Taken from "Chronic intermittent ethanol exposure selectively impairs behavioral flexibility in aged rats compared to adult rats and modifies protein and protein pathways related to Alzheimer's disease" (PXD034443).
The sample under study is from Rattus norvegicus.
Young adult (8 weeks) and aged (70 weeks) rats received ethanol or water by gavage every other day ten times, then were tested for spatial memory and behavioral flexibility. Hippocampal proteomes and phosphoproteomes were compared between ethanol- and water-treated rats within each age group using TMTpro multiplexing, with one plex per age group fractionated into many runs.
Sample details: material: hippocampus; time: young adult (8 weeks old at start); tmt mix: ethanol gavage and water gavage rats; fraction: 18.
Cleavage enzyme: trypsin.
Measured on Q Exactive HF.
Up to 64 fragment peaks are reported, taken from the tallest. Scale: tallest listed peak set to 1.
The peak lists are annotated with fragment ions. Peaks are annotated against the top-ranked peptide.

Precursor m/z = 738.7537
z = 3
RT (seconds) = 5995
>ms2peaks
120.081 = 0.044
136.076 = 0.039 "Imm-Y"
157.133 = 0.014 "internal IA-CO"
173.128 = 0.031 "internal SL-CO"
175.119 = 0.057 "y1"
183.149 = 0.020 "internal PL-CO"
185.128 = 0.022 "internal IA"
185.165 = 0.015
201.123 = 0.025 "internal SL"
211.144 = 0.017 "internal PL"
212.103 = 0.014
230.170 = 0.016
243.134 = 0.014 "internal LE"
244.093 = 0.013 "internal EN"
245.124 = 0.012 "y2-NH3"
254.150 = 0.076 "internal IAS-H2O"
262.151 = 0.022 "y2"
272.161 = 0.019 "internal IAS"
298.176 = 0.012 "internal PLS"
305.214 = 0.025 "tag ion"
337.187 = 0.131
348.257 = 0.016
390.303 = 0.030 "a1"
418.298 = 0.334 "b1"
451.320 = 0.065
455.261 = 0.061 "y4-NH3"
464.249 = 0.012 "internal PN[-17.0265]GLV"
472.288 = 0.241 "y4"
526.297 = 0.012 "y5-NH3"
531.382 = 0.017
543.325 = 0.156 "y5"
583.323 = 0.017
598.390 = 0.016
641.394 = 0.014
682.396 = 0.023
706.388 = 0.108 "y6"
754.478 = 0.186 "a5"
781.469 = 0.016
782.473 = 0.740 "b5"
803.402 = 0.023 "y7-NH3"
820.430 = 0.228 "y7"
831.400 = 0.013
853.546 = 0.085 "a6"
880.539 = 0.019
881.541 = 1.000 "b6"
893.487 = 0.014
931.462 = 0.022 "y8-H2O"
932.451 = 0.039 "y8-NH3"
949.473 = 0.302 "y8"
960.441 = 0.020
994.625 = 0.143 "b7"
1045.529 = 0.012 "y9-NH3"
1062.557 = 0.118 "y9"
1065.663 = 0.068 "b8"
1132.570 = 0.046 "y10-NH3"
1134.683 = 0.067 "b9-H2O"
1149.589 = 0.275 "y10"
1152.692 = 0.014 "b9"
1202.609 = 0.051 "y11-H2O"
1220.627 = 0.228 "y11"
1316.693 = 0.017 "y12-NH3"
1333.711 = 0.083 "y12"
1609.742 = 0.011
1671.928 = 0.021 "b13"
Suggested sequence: [+304.2071]-LPN[-17.0265]GLVIASLENYAPLSR
Confidence in the match: 0.70
Alternatives: none in contention
Measured neutral mass: 2213.239 Da